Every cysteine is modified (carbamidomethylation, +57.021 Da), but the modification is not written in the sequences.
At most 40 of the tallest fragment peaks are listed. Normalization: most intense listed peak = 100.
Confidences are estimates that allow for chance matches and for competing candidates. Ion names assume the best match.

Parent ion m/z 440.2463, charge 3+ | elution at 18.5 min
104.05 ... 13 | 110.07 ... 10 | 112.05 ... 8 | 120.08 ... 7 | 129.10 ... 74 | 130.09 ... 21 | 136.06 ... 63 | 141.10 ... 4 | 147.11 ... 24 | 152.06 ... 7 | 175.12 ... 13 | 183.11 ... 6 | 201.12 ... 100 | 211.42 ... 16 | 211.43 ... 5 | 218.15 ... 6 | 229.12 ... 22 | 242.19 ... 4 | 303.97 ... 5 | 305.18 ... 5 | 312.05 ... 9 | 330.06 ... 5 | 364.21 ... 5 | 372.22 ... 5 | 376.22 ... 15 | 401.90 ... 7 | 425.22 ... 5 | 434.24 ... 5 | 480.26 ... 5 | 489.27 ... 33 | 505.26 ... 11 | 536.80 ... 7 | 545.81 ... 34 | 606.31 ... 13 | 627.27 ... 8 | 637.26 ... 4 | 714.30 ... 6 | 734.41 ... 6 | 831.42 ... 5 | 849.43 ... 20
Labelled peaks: 147.11 -> y(1) +K, 218.15 -> y(2) +A, 305.18 -> y(3) +S, 376.22 -> y(4) +A, 505.26 -> y(5) +E, 606.31 -> y(6) +T, 734.41 -> y(7) +K, 849.43 -> y(8) +D, 425.22 -> y(8)++, 489.27 -> y(9)++ +K, 545.81 -> y(10)++ +I, 364.21 -> y(10)+++, 401.90 -> y(11)+++ +L, 229.12 -> b(2) +DL, 129.10 -> y(1)-H2O, 130.09 -> y(1)-NH3, 831.42 -> y(8)-H2O, 480.26 -> y(9)-H2O++, 536.80 -> y(10)-H2O++, 201.12 -> a(2), 434.24 -> parent-H2O+++, 242.19 -> internal-IK, 372.22 -> internal-KDK
Top candidate: DLIKDKTEASAK
Certainty: 99%
Mods: none | Chemical formula: C56H99N15O21 | Theoretical neutral mass: 1317.7140 Da | Source protein: Ataxin-2 (Atxn2, O70305) | Taxon: Mus musculus | Precursor neutral mass: 1317.717 Da | Order taken from the database: none

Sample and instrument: Sample origin: Mus musculus. The study develops brain-pCLAP, a UV cross-linking and oligo(dT) pull-down workflow that identifies RNA-binding proteins and their RNA-binding regions in mouse brain. In these runs, one hemisphere of each wild-type mouse brain was UV cross-linked and the other was left un-cross-linked as background control. Four mice were used. Sample conditions: material: brain hemisphere dissociated cells; genotype: wild type (R6/2 littermate); treatment: UV cross-linked (254 nm); extract: oligo(dT) pull-down of RNA-bound peptides; method: Q Exactive HF, C18 nanoLC, DDA. Digestion protease: trypsin. Fragmentation used: HCD.